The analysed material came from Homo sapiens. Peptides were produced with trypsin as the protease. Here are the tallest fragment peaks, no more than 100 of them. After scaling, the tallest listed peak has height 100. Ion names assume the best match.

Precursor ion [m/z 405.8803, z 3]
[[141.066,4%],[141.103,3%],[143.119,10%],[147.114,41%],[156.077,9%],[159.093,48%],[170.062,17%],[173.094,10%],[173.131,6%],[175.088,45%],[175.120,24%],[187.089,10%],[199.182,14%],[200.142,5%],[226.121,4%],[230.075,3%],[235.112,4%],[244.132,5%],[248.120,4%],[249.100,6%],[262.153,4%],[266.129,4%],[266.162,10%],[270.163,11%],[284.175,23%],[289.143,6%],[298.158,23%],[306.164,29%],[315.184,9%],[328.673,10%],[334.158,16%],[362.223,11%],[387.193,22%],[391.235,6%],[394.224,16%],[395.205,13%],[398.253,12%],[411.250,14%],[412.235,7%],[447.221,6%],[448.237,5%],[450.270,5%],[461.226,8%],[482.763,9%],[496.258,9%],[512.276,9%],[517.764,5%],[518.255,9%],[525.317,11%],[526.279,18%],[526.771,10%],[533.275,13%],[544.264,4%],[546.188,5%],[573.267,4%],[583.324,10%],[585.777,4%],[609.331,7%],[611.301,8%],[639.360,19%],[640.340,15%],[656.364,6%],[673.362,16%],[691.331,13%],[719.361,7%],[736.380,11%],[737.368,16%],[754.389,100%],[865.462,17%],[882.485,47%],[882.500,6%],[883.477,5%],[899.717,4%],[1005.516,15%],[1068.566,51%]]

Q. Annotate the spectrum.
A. 147.11 is y1; 159.09 is immonium W; 244.13 is internal KD; 266.16 is y2-H2O; 284.18 is y2; 289.14 is b4^2; 306.16 is a2; 315.18 is internal WK; 334.16 is b2; 394.22 is y3-H2O; 395.21 is y3-NH3; 412.24 is y3; 525.32 is y4; 526.28 is y8-NH3^2; 639.36 is y5; 691.33 is b5; 736.38 is y6-H2O; 737.37 is y6-NH3; 754.39 is y6; 865.46 is y7-NH3; 882.49 is y7; 1068.57 is y8

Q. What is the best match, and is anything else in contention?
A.
1. FWKDNLQHK, near certain, 99%

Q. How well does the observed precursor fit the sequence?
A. -0.5 ppm, based on a calculated m/z of 405.8805.

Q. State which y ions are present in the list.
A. y1, y2, y3, y4, y5, y6, y7 and y8.

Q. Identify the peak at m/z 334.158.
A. That peak, m/z 334.158, is b2: the first 2 residues (FW), charge 1+.